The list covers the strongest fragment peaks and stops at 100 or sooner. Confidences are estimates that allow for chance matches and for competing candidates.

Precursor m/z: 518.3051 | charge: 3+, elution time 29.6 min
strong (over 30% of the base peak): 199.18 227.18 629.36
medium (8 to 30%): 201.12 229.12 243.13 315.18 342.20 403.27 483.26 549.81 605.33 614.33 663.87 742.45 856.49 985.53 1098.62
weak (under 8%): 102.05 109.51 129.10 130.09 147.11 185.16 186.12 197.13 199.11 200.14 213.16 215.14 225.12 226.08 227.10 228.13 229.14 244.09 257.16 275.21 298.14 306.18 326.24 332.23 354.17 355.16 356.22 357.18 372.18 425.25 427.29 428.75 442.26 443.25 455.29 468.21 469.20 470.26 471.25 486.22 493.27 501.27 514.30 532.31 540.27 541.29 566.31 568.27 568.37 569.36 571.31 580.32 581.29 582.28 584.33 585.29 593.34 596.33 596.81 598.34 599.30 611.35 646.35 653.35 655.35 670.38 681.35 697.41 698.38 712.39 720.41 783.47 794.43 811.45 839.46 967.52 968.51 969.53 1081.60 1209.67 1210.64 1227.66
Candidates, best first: {"LLVELENLPEAGKK": "99%"}
PTMs: none; Error: +4.0 ppm; Explained intensity: 89%; Cleavages seen: 13 of 13; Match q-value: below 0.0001; Protein's organism: Akkermansia muciniphila; Stretches of unproven order: none
Peak identities:
m/z 102.05: Imm-E
m/z 129.10: y1-H2O
m/z 130.09: y1-NH3
m/z 147.11: y1
m/z 185.16: internal LV-CO
m/z 186.12: internal GK
m/z 199.11: internal PE-CO
m/z 199.18: a2
m/z 200.14: internal NL-CO
m/z 201.12: internal VE-CO
m/z 213.16: internal LV
m/z 215.14: internal EL-CO
m/z 225.12: internal EL-H2O
m/z 226.08: internal EN-H2O
m/z 227.10: internal PE
m/z 227.18: b2
m/z 228.13: internal NL
m/z 229.12: internal VE
m/z 243.13: internal EL
m/z 244.09: internal EN
m/z 257.16: internal AGK
m/z 275.21: y2
m/z 298.14: internal PEA
m/z 306.18: y6-H2O 2+
m/z 315.18: y6 2+
m/z 326.24: b3
m/z 332.23: y3
m/z 342.20: internal LVE
m/z 354.17: internal ELE-H2O
m/z 355.16: internal PEAG
m/z 357.18: internal LEN
m/z 372.18: internal ELE
m/z 403.27: y4
m/z 427.29: a4
m/z 428.75: y8 2+
m/z 455.29: b4
m/z 470.26: internal LENL
m/z 483.26: internal PEAGK
m/z 486.22: internal ELEN
m/z 493.27: y9 2+
m/z 514.30: y5-H2O
m/z 532.31: y5
m/z 541.29: y10-NH3 2+
m/z 549.81: y10 2+
m/z 568.37: b5
m/z 605.33: y11-H2O 2+
m/z 611.35: y6-H2O
m/z 614.33: y11 2+
m/z 629.36: y6
m/z 655.35: y12-NH3 2+
m/z 663.87: y12 2+
m/z 697.41: b6
m/z 720.41: y13 2+
m/z 742.45: y7
m/z 783.47: a7
m/z 794.43: b7-NH3
m/z 811.45: b7
m/z 839.46: y8-NH3
m/z 856.49: y8
m/z 967.52: y9-H2O
m/z 968.51: y9-NH3
m/z 985.53: y9
m/z 1081.60: y10-NH3
m/z 1098.62: y10
m/z 1210.64: y11-NH3
m/z 1227.66: y11

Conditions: Origin (species): Akkermansia muciniphila ATCC BAA-835. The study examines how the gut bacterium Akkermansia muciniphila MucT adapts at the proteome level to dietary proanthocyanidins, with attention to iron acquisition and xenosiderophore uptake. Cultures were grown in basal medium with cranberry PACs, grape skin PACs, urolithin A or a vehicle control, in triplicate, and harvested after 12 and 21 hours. Proteolytic enzyme: trypsin. The measurements used Orbitrap Exploris 480 as the mass spectrometer and HCD for fragmentation.